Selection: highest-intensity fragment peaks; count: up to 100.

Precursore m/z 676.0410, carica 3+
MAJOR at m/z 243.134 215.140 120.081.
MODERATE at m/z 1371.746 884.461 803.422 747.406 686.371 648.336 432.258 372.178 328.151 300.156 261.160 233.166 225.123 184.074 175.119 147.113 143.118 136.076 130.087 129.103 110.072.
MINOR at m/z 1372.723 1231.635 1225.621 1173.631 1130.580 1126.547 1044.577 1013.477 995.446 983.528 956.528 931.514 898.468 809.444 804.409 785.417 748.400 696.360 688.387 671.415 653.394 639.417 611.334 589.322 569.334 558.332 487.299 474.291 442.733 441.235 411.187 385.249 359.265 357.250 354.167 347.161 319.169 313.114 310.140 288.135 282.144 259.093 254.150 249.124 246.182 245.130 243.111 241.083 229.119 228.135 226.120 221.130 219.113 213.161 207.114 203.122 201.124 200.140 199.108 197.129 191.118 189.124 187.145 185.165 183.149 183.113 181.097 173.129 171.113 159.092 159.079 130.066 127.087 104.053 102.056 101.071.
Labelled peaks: 147.113: y1; 246.182: y2; 359.265: y3; 474.291: y4; 589.322: y5; 688.387: y6; 803.422: y7; 931.514: y8; 1044.577: y9; 1173.631: y10; 1371.746: y12; 686.371: y12++; 243.134: b2; 372.178: b3; 129.103: y1-H2O; 130.087: y1-NH3; 785.417: y7-H2O; 225.123: b2-H2O; 354.167: b3-H2O; 215.140: a2; 282.144: int(ELG-H2O); 300.156: int(ELG); 310.140: int(PTE-H2O); 328.151: int(PTE); 441.235: int(LPTE); 569.334: int(PTELK); 102.056: imm. E
Candidates, best first:
  LEELGLPTELKDVDDLVK | 90%
Calculated mass: 2025.0882 Da | Cleavages seen: 13 of 17 | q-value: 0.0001 | Protein: Glycogen debranching enzyme (NCU00743, Q7SED5) | Position in protein: 283-300 | Taxon: Neurospora crassa | Observed mass: 2025.101 Da | Order not fixed by the main ion series: L1-E2, L4-L6, P7-T8

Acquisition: The sample comes from Neurospora crassa. Conditions of this sample: strain: FGSC 2489; genotype: wild type; medium: Vogel's salts, pre-grown on 2% sucrose; treatment: D-xylose; dose: 2 mM; time: 2 minute. Proteins were cut into peptides with trypsin. Instrument | Q Exactive.